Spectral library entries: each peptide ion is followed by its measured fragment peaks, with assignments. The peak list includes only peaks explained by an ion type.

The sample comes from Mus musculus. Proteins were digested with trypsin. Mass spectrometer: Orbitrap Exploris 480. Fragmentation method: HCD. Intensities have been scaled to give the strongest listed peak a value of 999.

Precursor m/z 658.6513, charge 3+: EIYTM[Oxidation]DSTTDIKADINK
215.14,999 [a2] | 243.13,212 [b2] | 261.16,229 [y2] | 374.24,209 [y3] | 458.76,159 [y8^2] | 560.31,339 [y5] | 603.33,190 [y11^2] | 688.40,450 [y6]
734.36,273 [y13^2] | 784.88,284 [y14^2] | 1205.66,171 [y11]
Probability: 99%

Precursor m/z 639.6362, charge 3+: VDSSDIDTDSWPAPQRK
159.09,243 [immonium W] | 187.11,164 [a2] | 215.10,254 [b2] | 272.09,92 [internal DSS-H2O] | 290.10,114 [internal DSS] | 348.71,116 [y6^2] | 511.29,183 [y4-NH3] | 528.33,294 [y4]
599.37,108 [y5] | 696.41,999 [y6] | 707.35,136 [y12^2] | 1084.56,109 [y9] | 1185.62,120 [y10] | 1300.61,188 [y11]
Probability: 99%

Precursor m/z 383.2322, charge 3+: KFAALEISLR
120.08,360 [immonium F] | 175.12,245 [y1] | 375.24,852 [y3] | 418.24,521 [b4] | 488.32,999 [y4] | 617.36,291 [y5] | 660.37,320 [b6]
Probability: 99%